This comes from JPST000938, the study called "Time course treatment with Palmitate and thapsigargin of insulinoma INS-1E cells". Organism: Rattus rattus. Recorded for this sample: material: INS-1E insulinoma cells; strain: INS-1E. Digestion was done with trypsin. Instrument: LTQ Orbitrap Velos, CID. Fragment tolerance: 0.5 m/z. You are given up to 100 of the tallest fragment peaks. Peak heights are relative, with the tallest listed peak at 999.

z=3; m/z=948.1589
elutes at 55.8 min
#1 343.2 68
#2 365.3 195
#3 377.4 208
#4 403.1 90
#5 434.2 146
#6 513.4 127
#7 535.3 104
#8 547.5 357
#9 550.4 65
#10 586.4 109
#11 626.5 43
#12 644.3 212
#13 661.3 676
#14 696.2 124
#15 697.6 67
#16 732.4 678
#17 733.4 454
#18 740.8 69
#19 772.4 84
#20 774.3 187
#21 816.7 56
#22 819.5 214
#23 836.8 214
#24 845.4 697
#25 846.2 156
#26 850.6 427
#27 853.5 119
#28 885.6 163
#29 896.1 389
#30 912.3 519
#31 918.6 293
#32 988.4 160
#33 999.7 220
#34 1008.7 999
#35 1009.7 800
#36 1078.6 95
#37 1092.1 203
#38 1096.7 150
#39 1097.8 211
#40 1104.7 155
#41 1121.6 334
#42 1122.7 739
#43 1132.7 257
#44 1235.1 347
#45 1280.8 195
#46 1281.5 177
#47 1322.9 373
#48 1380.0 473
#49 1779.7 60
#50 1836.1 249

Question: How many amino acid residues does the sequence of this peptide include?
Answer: 24 residues.

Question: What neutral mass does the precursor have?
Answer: (m/z − 1.00728) × 3 = 2841.455 Da.

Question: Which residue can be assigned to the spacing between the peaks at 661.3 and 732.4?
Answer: Measured gap 71.1 versus residue mass 71.0: a match to alanine (A).

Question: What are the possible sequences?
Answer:
#1 [+304.2054]-DGSTATC[+57.0215]VLAVDNILYIANLGDSR: 99%

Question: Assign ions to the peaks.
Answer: y9 = 1008.7, y9 isotope = 1009.7, y8 = 845.4, y7 = 732.4, y6 = 661.3, b11 = 1380.0, y5 = 547.5, y11 = 1235.1, y10 = 1121.6, b16++ = 999.7, b6-H2O = 819.5, y3 = 377.4, b10 = 1280.8, y10-NH3 = 1104.7, b8 = 1096.7, y4 = 434.2, b8-H2O = 1078.6

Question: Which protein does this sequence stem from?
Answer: Integrin-linked kinase-associated serine/threonine phosphatase 2C (Ilkap, Q9Z1Z6, Rattus norvegicus), residues 215 to 238.